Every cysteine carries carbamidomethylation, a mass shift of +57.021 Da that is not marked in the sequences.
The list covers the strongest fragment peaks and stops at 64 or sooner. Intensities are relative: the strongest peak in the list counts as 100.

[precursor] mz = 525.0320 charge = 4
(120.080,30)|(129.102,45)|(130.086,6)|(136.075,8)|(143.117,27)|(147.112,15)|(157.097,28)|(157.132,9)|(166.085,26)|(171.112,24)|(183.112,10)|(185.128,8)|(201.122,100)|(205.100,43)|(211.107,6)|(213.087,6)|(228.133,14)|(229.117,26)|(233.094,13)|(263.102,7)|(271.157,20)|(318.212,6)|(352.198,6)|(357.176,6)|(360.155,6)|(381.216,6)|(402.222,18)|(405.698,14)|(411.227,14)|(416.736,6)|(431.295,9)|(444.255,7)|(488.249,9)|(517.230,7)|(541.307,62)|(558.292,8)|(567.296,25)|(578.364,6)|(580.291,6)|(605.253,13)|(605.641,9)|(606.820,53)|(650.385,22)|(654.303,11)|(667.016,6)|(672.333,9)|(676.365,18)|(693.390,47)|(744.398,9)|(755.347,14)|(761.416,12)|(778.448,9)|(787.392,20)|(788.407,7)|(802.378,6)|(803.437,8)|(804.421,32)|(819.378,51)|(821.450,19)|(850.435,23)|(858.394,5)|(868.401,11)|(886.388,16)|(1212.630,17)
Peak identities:
- 444.255: y4
- 541.307: y5
- 271.157: y5++
- 416.736: y7++
- 558.292: y10++
- 1212.630: y11
- 606.820: y11++
- 744.398: y13++
- 850.435: y15++
- 567.296: y15+++
- 171.112: b2
- 143.117: a2
- 360.155: internal PDF
- 488.249: internal PDFK
- 672.333: internal PPADYK
- 120.080: Imm-F
- 136.075: Imm-Y
Peptide call: VALNPDFKPPADYKPPATR
Chance of being right: 90%
Modified residues: none; Formula: C97H149N25O27; Error: -3.1 ppm; Intensity explained: 30%; Bonds covered: 8 of 18; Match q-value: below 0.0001; Organism: Homo sapiens

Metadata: Organism(s): Homo sapiens. Sample details: material: colon biopsy tissue; clinical group: severe ulcerative colitis; treatment: none (no infliximab history). The proteins underwent trypsin digestion. MS/MS on Orbitrap Exploris 480, fragmentation by HCD.